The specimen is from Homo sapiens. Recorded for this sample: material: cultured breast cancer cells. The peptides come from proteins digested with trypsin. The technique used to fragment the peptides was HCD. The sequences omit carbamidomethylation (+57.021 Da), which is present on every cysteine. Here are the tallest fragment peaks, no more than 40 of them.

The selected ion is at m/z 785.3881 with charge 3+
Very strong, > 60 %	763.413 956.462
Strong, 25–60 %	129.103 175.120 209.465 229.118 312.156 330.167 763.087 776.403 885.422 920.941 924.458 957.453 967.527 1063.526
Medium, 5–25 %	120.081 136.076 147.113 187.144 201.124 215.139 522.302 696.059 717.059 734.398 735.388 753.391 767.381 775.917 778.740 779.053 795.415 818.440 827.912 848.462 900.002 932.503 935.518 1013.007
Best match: IDTIAADESFTQVDIGDRIM[+15.9949]K (probable)
Modifications: oxidation on M20
Mass error: -2.0 ppm
Neutral mass: 2353.142 Da
Residues whose order the peaks leave open: I1-D2, E8-D14, G16-M20
Annotated peaks:
956.462  y17++
129.103  y1-H2O
920.941  y16++
330.167  b3
229.118  b2
1063.526  y19++
885.422  y15++
924.458  y17-CH4SO++
312.156  b3-H2O
187.144  int. TI-CO
120.081  F immonium
1013.007  y18++
215.139  int. TI
201.124  a2
827.912  y14++
735.388  y6
848.462  y7
147.113  y1